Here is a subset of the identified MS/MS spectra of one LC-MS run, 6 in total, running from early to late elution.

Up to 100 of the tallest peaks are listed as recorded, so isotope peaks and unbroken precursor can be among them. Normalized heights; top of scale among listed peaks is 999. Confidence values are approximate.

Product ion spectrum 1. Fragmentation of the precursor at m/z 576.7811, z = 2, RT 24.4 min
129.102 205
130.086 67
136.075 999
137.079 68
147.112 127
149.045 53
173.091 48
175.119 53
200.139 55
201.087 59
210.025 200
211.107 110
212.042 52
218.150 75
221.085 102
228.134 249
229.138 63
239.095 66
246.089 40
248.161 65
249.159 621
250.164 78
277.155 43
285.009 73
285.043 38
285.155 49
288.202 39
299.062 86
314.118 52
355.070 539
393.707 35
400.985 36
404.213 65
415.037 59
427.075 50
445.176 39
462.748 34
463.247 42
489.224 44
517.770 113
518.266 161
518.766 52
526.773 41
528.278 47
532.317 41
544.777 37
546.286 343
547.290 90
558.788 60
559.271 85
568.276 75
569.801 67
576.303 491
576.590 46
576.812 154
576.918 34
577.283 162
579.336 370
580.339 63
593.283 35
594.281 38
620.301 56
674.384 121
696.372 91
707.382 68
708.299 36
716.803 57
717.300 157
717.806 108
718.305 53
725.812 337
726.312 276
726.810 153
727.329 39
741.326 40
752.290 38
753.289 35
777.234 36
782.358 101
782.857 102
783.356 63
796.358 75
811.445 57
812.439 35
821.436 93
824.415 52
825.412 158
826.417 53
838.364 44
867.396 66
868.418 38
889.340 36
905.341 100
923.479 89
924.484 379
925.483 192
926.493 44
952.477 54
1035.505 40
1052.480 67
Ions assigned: y1 +R = 175.119 | y2 +L = 288.202 | y5 +PGH = 579.336 | y7 +NQ = 821.436 | y8 +M = 952.477 | b2 +EA = 201.087 | b3-18 = 314.118 | a2 = 173.091 | y5 iso1 = 580.339
Best match: EAMNQPGHLR
Probability correct: 0.90
PTMs: none
Elemental formula: C47H77N17O15S
Residues the ladder does not order: E1-A2, N4-Q5, P6-H8

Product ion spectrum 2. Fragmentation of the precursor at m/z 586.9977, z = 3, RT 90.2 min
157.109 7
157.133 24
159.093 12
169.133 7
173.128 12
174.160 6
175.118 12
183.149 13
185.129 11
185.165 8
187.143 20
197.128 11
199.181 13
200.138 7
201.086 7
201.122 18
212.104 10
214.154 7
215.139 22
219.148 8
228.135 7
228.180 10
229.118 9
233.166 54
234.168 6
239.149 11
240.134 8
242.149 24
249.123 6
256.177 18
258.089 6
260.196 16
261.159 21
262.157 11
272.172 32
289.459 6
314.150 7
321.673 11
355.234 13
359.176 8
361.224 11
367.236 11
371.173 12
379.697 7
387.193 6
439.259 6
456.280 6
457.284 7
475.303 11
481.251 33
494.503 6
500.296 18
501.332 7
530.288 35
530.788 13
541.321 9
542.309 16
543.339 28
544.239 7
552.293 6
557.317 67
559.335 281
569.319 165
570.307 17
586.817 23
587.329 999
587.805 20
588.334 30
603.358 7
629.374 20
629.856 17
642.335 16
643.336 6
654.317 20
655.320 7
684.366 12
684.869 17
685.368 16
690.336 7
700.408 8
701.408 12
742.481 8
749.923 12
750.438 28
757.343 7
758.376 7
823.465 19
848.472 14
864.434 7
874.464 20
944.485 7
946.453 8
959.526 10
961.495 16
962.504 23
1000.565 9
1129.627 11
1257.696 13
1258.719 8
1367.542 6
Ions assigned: y2 +LK = 260.196 | y3(2+) +I = 187.143 | y4 +Q = 501.332 | y6 +LQ = 742.481 | y8 +EE = 1000.565 | y10 +KE = 1257.696 | y12(2+) +LQ = 749.923 | y13(2+) +F = 823.465 | b2 +LF = 261.159 | b11-18(2+) = 684.869 | a2 = 233.166 | a2 iso1 = 234.168 | b11-18(2+) iso1 = 685.368
Best match: LFLQKEEELQQILK
Probability correct: 0.90
PTMs: none
Elemental formula: C81H135N19O24
Protein match: CDK-activating kinase assembly factor MAT1 (Mnat1, A0A8C2M2X6)
Position in protein: 163-176
Residues the ladder does not order: L3-Q4, K5-E6, L9-Q10, L13-K14

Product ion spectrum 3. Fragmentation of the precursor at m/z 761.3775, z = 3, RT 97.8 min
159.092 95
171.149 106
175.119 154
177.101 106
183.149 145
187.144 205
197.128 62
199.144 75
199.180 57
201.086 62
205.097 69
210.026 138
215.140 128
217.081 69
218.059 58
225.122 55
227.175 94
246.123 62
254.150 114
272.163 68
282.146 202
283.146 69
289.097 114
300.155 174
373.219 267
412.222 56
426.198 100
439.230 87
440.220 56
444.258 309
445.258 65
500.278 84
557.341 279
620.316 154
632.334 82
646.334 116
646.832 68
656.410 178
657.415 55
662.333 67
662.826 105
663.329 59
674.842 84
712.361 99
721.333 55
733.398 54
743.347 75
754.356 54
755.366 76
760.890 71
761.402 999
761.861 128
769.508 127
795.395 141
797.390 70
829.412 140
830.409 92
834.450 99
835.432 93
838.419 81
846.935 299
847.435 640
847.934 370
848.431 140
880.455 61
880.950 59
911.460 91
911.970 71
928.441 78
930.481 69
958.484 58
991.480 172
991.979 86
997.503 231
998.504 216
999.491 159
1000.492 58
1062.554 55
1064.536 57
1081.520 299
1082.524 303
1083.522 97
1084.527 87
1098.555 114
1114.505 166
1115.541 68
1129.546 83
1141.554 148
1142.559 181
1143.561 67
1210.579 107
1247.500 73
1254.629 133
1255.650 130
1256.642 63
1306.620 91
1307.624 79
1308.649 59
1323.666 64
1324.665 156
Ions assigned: y1 +R = 175.119 | y5 = 632.334 | y6 +Y = 795.395 | y8 +GF = 999.491 | y9 +D = 1114.505 | y11 +PI = 1324.665 | y11(2+) = 662.826 | y12(2+) +V = 712.361 | y19(2+) = 1062.554 | b5 = 500.278 | b10 = 958.484 | y10-17 = 1210.579 | y11-18 = 1306.620 | b14-17 = 1323.666 | a10 = 930.481 | precursor-18(3+) = 755.366 | y11(2+) iso1 = 663.329 | y8 iso1 = 1000.492 | y11-18 iso1 = 1307.624
Best match: ASEVLQSSGVPIDGFYTQEVR
Probability correct: 0.90
PTMs: none
Elemental formula: C100H156N26O35
Protein match: Nucleoside-triphosphatase C1orf57 (Ntpcr, G3GWZ6)
Position in protein: 22-42
Residues the ladder does not order: A1-S2, E3-L5, Q6-G9, P11-I12, G14-F15, T17-V20

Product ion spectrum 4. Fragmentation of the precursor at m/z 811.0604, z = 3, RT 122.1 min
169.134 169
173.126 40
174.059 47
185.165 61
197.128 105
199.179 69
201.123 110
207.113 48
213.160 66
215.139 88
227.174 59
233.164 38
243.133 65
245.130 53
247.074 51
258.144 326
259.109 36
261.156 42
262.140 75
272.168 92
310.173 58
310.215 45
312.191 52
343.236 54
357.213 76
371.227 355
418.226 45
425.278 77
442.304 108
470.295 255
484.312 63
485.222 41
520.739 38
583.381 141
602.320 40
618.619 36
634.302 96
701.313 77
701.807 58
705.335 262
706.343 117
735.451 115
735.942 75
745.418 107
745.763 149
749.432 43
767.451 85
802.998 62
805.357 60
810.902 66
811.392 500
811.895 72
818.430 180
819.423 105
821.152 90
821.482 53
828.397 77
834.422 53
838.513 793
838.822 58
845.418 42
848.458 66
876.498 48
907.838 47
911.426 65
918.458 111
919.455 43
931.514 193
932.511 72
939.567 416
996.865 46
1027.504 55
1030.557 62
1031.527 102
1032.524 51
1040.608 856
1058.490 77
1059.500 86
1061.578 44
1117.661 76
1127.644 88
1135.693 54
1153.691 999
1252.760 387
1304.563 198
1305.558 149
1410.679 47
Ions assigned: y2 +DK = 262.140 | y4 +GV = 418.226 | y6 +SE = 634.302 | y7 +A = 705.335 | y8 +I = 818.430 | y9 +I = 931.514 | y10 +V = 1030.557 | y11 +P = 1127.644 | b7 = 828.397 | b9 +TE = 1058.490 | b11 +MD = 1304.563 | y17-18(2+) = 918.458 | b8-18 = 911.426 | y7 iso1 = 706.343 | y9 iso1 = 932.511 | b9 iso1 = 1059.500 | b11 iso1 = 1305.558
Best match: IPFYGSYTEMDPVIIASEGVDK
Probability correct: 0.90
PTMs: none
Elemental formula: C111H167N23O36S
Residues the ladder does not order: I1-Y7, T8-E9, M10-D11, S17-E18, G19-V20, D21-K22
Probably mixed in: SGLLVLTTPLATLAPR, charge 2, m/z 811.99; its peaks: b3 = 258.144 | b6 = 583.381 | y8 = 838.513 | y9 = 939.567 | y12 = 1252.760

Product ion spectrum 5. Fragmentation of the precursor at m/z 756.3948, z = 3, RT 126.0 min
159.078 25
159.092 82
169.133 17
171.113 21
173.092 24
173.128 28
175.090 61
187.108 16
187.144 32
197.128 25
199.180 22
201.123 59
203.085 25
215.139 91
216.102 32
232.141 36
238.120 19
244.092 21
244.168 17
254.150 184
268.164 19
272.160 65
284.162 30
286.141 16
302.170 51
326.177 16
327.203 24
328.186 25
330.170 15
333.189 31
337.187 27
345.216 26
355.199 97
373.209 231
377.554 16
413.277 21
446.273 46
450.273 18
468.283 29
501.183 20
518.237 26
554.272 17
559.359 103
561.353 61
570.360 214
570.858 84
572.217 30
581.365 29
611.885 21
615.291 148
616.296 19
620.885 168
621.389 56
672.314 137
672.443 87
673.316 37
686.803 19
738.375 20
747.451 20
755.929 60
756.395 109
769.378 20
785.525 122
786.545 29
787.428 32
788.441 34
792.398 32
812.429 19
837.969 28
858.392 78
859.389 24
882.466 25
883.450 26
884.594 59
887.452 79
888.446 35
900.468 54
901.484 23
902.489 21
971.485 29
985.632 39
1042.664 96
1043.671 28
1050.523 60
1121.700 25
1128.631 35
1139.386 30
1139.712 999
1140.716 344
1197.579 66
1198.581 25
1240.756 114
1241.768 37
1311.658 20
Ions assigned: y5 = 518.237 | y6 +P = 615.291 | y7 +G = 672.314 | y8 +W = 858.392 | y9 +L = 971.485 | b2 +SL = 201.123 | b8 = 900.468 | y2-17 = 187.108 | b7-18 = 769.378 | a2 = 173.128 | precursor(3+) = 756.395 | W immonium = 159.092 | y6 iso1 = 616.296 | y7 iso1 = 673.316 | y8 iso1 = 859.389
Best match: SLLETNEIPSVILWGPPGC[Carbamidomethyl]GK
Probability correct: 0.90
PTMs: carbamidomethylation on C19
Elemental formula: C102H163N25O31S
Residues the ladder does not order: S1-L2, L3-I8, P9-I12, P17-K21

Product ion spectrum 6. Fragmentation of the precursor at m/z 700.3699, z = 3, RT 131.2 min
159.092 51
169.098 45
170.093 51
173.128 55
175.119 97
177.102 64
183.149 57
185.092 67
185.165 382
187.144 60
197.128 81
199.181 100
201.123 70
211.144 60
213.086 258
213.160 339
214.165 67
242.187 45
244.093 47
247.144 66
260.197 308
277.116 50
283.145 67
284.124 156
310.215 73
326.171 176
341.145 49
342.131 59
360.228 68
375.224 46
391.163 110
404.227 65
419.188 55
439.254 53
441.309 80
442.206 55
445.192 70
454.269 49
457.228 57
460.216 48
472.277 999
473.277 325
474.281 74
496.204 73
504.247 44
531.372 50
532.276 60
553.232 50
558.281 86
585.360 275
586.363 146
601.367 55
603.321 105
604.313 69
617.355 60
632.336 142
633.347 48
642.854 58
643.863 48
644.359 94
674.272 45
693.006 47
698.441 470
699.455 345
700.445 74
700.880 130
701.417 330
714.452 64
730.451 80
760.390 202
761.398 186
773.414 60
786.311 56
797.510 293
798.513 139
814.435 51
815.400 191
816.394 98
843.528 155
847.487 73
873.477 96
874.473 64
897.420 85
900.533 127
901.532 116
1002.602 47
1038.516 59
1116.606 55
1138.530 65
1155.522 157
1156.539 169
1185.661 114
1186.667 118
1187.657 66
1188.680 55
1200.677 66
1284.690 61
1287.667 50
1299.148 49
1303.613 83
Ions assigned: y2 +LK = 260.197 | y3 +D = 375.224 | y4 +P = 472.277 | y5 +I = 585.360 | y6 +L = 698.441 | y7 +V = 797.510 | y12(2+) = 642.854 | b2 +IV = 213.160 | b3 +F = 360.228 | b5 +EN = 603.321 | b7 +PD = 815.400 | b11 = 1155.522 | y2-18 = 242.187 | y4-18 = 454.269 | a2 = 185.165 | internal ADG = 244.093 | internal DPA = 284.124 | internal IPD = 326.171 | internal ENP = 341.145 | internal FEN = 391.163 | internal LIPD = 439.254 | internal PDPAD = 496.204 | b2 iso1 = 214.165 | y4 iso1 = 473.277 | y4 iso2 = 474.281 | y5 iso1 = 586.363 | y7 iso1 = 798.513
Best match: IVFENPDPADGFVLIPDLK
Probability correct: 0.99
PTMs: none
Elemental formula: C99H151N21O29
Protein match: m7GpppX diphosphatase (Dcps, G3HFJ1)
Position in protein: 188-206
Residues the ladder does not order: I1-V2, E4-N5, P6-D7, P8-G11, L18-K19

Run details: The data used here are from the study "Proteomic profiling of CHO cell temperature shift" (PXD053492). Species: Cricetulus griseus. Cells were lysed in RIPA buffer with sonication, then digested with trypsin by semi-automated SP3. Peptides were separated by nano C18 reversed-phase LC with a 150 min gradient and analysed by Orbitrap DDA (top 20 HCD) in positive mode. Recorded for this sample: strain: CHO-K1 (monoclonal antibody producing); material: cells; medium: SFM-II; treatment: 37 °C (no shift). Enzymatic digestion was performed using trypsin. Fragmentation by HCD; spectra measured on Orbitrap Eclipse.